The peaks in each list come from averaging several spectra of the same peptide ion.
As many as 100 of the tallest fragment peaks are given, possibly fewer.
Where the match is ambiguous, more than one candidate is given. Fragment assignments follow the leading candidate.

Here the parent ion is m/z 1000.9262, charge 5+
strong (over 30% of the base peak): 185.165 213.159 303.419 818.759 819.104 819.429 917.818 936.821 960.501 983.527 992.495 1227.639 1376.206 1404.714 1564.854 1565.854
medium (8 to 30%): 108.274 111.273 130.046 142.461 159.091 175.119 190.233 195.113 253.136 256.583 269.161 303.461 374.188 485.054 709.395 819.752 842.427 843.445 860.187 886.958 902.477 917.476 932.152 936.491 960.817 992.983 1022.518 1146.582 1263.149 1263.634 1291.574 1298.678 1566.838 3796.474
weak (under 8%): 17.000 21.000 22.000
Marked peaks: y1+ (175.12), y16++ (886.96), y23++ (1227.64), y23+++ (818.76), y24++ (1263.15), y24+++ (842.43), y25++ (1298.68), y27+++ (917.48), y28+++ (936.49), b2+ (213.16), b16+ (1564.85), b19-NH3++ (960.50), a2+ (185.17), W immonium (159.09), y23+++ 13C (819.10), y23+++ 13C2 (819.43), y23+++ 13C3 (819.75), y27+++ 13C (917.82), y28+++ 13C (936.82), y24++ 13C (1263.63), b16+ 13C (1565.85), b16+ 13C2 (1566.84)
Interpretation: IVIDSGVDSGRPIGVVPFQWAGPGAAPEDIGGIVAADLRNSGKFNPLDR (confidence 60%); or another sequence or form (confidence 40%)

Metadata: In terms of species, the sample is from Escherichia coli. MS2 fragmentation method: HCD.